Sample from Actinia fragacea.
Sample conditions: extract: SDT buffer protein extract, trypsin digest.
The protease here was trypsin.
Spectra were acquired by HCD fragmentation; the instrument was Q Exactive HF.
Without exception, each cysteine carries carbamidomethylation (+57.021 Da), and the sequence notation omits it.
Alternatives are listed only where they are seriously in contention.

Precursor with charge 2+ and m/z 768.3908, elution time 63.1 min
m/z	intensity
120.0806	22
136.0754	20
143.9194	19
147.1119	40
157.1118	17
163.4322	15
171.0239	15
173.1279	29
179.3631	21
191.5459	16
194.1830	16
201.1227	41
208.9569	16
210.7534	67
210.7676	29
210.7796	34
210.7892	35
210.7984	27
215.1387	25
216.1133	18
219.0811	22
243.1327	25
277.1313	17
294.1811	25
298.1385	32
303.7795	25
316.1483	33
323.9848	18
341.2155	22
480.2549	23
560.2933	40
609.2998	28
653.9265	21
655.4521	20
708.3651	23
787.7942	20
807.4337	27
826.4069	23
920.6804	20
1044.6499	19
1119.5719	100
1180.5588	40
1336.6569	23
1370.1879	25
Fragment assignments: 147.11 (y1 +K), 294.18 (y2 +F), 480.25 (y3 +W), 609.30 (y4 +E), 708.37 (y5 +V), 807.43 (y6 +V), 1119.57 (y9 +PSQ), 560.29 (y9²⁺), 201.12 (b2 +IS), 316.15 (b3 +D), 298.14 (b3-H2O), 173.13 (a2), 120.08 (F immonium)
Likeliest peptide: ISDTPSQVVEWFK 99%
Formula: C71H106N16O22
Monoisotopic mass: 1534.7668 Da
Intensity explained: 39%
Cleavages seen: 9 of 12
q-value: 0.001
Source protein: Titin-like isoform X3 (LOC116288075, A0A6P8HDK5)
Measured neutral mass: 1534.767 Da